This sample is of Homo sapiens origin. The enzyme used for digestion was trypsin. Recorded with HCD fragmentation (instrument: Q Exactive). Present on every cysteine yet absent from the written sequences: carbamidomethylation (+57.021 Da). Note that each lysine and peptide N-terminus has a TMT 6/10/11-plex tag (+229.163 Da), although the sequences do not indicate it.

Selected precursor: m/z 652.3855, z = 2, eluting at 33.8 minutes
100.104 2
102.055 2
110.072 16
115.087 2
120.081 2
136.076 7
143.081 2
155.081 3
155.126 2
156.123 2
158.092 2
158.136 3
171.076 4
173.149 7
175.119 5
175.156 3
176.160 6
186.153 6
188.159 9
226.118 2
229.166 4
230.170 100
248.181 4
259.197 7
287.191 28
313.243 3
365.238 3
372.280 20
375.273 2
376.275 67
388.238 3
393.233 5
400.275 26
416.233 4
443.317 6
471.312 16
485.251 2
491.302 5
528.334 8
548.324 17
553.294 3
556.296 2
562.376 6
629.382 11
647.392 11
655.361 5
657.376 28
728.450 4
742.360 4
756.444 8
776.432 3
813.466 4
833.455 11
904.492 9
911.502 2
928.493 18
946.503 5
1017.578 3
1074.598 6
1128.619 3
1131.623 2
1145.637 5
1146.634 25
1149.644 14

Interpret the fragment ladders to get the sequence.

At charge 2+, a precursor m/z of 652.3855 gives a neutral mass of 1302.756 Da.

y series from the C-terminal end, starting value H2O + H+ (19.018):
y1 376.275: +357.257 = K(+229.16)
y2 491.302: +115.027 = a mass that would fit D
y3 548.324: +57.022 = G
y4 647.392: +99.068 = V
y5 776.432: +129.040 = E
y6 833.455: +57.023 = G
y7 904.492: +71.037 = A
y8 1017.578: +113.086 = L/I
Interval from the last y ion to the full peptide (MH+): 286.19 = G with the terminal +229.16

With a proton (1.007) as the starting point, the b ladder from the N-terminus reads:
b1 287.191: +286.184 = G with the terminal +229.16
b2 400.275: +113.084 = L/I
b3 471.312: +71.037 = A
b4 528.334: +57.022 = G
b5 657.376: +129.042 = E
b6 756.444: +99.068 = V
b7 813.466: +57.022 = G
b8 928.493: +115.027 = a mass that would fit D
From the final b ion to the whole peptide (MH+ minus water): 357.26 = K(+229.16)

What the steps support is GLAGEVG{115.027}K; they leave the rest open. Each L may be isoleucine.

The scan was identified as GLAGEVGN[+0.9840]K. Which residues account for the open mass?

115.027 = N[+0.9840] (calculated 115.027)
Peptide mass: 1302.755 Da (calculated).

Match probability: 99%
Assignments:
  230.170 whole tag
  376.275 y(1)
  287.191 b(1)
  657.376 b(5)
  400.275 b(2)
  372.280 a(2)
  928.493 b(8)
  548.324 y(3)
  471.312 b(3)
  647.392 y(4)
  629.382 y(4)-H2O
  833.455 y(6)
  904.492 y(7)
  528.334 b(4)
  756.444 b(6)
  259.197 a(1)
  443.317 a(3)
  491.302 y(2)
  728.450 a(6)
  813.466 b(7)
  1017.578 y(8)
  776.432 y(5)
  102.055 imm E